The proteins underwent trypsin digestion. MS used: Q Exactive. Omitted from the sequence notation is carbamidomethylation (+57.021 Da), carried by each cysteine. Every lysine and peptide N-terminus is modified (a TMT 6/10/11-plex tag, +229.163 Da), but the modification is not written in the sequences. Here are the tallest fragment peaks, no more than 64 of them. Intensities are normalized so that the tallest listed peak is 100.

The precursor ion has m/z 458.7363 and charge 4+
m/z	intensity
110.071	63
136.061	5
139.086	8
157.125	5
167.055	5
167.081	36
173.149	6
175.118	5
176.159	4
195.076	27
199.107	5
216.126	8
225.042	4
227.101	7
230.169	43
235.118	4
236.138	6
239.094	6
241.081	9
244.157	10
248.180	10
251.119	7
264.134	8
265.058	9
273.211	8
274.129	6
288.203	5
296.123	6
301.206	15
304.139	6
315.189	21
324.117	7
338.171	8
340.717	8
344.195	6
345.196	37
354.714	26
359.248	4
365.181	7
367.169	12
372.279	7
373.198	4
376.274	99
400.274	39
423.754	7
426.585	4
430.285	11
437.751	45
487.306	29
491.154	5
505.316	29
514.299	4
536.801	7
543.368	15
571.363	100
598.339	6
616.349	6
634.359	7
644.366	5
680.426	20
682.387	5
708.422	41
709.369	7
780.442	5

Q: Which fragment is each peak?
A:
376.274	y1 +K
505.316	y2 +E
634.359	y3 +E
345.196	b1 +D
571.363	b3 +LL
708.422	b4 +H
354.714	b4++
359.248	y1-NH3
487.306	y2-H2O
244.157	y2-H2O++
616.349	y3-H2O
373.198	y4-H2O++
437.751	b6-H3PO4++
430.285	a2
543.368	a3
680.426	a4
199.107	internal PE-CO
227.101	internal PE
235.118	internal HP
265.058	internal PS[Phospho]
491.154	internal PS[Phospho]PE
110.071	imm H
230.169	intact tag

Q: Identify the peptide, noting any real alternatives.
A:
* DLLHPS[Phospho]PEEEK - firm, 99%

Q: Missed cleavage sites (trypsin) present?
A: No.